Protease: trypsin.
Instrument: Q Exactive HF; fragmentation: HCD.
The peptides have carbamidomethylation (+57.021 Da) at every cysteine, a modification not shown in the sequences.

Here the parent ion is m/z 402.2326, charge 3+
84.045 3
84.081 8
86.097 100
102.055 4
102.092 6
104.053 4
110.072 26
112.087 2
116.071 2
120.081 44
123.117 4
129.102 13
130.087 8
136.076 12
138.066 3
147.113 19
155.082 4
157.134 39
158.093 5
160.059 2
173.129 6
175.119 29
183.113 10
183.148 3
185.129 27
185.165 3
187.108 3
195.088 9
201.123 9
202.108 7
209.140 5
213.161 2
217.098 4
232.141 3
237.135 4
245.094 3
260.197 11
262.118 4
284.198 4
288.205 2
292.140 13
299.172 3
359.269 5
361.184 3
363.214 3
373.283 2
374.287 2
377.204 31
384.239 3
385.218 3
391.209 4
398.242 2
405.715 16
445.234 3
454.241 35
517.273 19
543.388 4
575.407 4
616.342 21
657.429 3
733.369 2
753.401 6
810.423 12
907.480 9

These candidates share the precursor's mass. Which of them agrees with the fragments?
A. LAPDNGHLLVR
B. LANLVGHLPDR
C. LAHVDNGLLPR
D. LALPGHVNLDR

Candidate D. Matched fragment ions of the b and y series: 2 for A, 3 for B, 2 for C and 10 for D.

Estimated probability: 99%
Fragment matches: L/I immonium = 86.097; H immonium = 110.072; R-NH3 immonium = 112.087; int(PG) = 155.082; a2 = 157.134; y1-NH3 = 158.093; y1 = 175.119; b2 = 185.129; int(GH) = 195.088; int(HV-CO) = 209.140; int(HV) = 237.135; int(PGH) = 292.140; y6++ = 377.204; y3-H2O = 385.218; int(PGHV) = 391.209; y7++ = 405.715; y8-H2O++ = 445.234; y8++ = 454.241; y4 = 517.273; y5 = 616.342; y6 = 753.401; y7 = 810.423; y8 = 907.480